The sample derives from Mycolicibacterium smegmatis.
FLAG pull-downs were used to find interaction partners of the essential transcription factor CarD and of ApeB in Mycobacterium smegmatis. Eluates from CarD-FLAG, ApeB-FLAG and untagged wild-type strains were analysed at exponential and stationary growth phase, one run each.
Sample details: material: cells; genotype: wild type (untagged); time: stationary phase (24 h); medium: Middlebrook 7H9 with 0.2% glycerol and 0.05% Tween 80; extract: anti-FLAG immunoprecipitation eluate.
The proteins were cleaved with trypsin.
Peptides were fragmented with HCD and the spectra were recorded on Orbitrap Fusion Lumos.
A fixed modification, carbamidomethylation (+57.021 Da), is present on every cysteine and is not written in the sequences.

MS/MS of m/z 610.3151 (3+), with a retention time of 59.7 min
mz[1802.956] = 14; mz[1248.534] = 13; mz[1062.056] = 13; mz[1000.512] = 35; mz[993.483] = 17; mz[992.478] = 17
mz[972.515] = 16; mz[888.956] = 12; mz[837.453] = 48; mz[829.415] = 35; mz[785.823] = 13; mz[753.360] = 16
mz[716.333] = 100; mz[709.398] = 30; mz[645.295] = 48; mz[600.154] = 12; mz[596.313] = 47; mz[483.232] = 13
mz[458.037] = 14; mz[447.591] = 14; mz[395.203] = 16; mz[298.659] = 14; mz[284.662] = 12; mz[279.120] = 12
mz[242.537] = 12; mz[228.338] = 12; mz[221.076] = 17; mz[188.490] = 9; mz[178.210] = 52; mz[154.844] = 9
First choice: DRPNLLQYIAYSYGR (prob. 99%)
Modified residues: none
Elemental formula: C83H125N23O24
Monoisotopic mass: 1827.9268 Da
Precursor error: -1.8 ppm
Cleavages seen: 8 of 14
Species: Mycolicibacterium smegmatis
Neutral mass: 1827.923 Da
Order not fixed by the main ion series: D1-N4, Y11-S12, Y13-R15
Annotation:
mz,ion
716.333,y6
837.453,b7
645.295,y5
596.313,b5
1000.512,b8
829.415,y7
709.398,b6
993.483,y8+i
992.478,y8
972.515,a8
395.203,y3
298.659,b5^2
483.232,b4